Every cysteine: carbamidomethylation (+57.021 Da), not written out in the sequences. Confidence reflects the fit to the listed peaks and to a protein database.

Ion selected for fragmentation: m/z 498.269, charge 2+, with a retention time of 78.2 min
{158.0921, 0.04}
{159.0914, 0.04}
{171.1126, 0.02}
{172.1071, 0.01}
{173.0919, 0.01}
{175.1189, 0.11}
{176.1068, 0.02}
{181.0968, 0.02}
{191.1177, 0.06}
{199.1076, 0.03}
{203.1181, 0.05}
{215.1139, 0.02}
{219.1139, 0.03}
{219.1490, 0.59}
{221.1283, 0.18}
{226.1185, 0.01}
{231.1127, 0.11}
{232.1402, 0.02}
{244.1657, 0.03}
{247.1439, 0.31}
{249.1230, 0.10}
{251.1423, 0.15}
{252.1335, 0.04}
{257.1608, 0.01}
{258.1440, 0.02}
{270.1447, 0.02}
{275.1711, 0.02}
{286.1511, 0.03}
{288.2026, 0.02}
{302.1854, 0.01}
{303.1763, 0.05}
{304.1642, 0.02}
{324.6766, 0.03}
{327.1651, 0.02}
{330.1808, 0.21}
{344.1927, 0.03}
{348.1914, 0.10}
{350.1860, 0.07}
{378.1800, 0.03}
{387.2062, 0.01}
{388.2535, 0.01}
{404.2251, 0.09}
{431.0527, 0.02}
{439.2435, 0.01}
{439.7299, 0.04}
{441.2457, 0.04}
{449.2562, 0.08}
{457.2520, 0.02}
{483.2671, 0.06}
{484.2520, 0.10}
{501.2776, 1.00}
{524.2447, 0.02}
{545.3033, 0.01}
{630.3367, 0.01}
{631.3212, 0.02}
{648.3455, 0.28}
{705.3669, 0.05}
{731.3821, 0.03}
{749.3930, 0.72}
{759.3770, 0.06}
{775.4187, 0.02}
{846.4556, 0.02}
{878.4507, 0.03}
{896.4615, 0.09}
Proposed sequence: VFTFPTAGR
Match probability: 99%
Bonds covered: 8 of 8
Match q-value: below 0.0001
Source protein: Bacterial extracellular solute-binding protein, family 7 (SPO2606, Q5LQ89)
Neutral mass: 994.523 Da
Assignments: y1-NH3 (158.0921), int. PT-CO (171.1126), int. TA (173.0919), y1 (175.1189), int. PT-H2O (181.0968), int. PT (199.1076), y2-NH3 (215.1139), a2 (219.1490), int. FT-CO (221.1283), int. FT-H2O (231.1127), y2 (232.1402), b2 (247.1439), int. FT (249.1230), y5++ (251.1423), int. PTA-H2O (252.1335), int. PTA (270.1447), y3-NH3 (286.1511), y3 (303.1763), y6++ (324.6766), int. PTAG (327.1651), b3-H2O (330.1808), b3 (348.1914), y4 (404.2251), y8-H2O++ (439.7299), y5-H2O (483.2671), y5-NH3 (484.2520), y5 (501.2776), y6-H2O (630.3367), y6-NH3 (631.3212), y6 (648.3455), y7-H2O (731.3821), y7 (749.3930), y8-H2O (878.4507), y8 (896.4615)

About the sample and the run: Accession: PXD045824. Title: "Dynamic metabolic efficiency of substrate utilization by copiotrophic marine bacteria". Organisms in this study: Alteromonas macleodii and Ruegeria pomeroyi DSS-3. The sample: strain: DSS-3; material: cells; medium: glucose + acetate. Proteolysis was carried out with trypsin. The spectra were recorded on Orbitrap Fusion.